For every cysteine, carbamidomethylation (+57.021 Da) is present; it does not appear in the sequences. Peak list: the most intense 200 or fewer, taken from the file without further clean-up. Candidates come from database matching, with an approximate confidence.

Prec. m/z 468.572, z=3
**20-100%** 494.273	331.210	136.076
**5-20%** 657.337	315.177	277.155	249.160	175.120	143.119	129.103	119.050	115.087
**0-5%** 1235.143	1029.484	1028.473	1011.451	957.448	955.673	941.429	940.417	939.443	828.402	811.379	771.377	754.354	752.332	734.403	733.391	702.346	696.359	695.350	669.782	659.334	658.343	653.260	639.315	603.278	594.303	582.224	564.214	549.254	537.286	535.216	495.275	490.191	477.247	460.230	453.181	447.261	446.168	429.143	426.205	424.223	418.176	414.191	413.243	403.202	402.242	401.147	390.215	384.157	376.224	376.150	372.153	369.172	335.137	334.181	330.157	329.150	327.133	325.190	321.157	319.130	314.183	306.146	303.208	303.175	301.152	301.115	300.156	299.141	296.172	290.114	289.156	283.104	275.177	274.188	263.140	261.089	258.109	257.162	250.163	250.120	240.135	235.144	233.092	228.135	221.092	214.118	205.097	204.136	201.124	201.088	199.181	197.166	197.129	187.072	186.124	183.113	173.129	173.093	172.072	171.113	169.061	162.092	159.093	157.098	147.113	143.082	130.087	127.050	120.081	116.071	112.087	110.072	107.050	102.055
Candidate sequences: {"LYVAEGNYYGVR": "tentative", "IYVAEGNYYGVR": "tentative"}
Mass alone cannot separate the I and L versions.
Assigned peaks under the best match:
136.08 imm Y
331.21 y(3)
494.27 y(4)
249.16 a(2)
175.12 y(1)
277.16 b(2)
129.10 internal GV-CO
657.34 y(5)
143.12 internal VA-CO
235.14 internal YV-CO
314.18 y(3)-NH3
828.40 y(7)
171.11 internal VA
477.25 y(4)-NH3
201.09 internal AE
1028.47 y(9)
376.22 b(3)
157.10 internal GV
957.45 y(8)
173.09 internal AE-CO
102.06 imm E
283.10 internal EGN-H2O
257.16 y(2)-NH3
274.19 y(2)
263.14 internal YV
940.42 y(8)-NH3
169.06 internal EG-H2O
811.38 y(7)-NH3
112.09 imm R-NH3
1011.45 y(9)-NH3
172.07 internal GN
300.16 internal VAE
301.12 internal EGN
299.14 internal YY-CO
221.09 internal YG
327.13 internal YY
258.11 internal AEG
1029.48 y(9) iso1
447.26 b(4)
771.38 y(6)
495.28 y(4) iso1
335.14 internal GNY
187.07 internal EG
372.15 internal AEGN
754.35 y(6)-NH3
939.44 y(8)-H2O
384.16 internal YYG
250.16 a(2) iso1
658.34 y(5) iso1

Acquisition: Experimental condition: material: cell pellet. The proteins were cleaved with trypsin. Spectra from Q Exactive.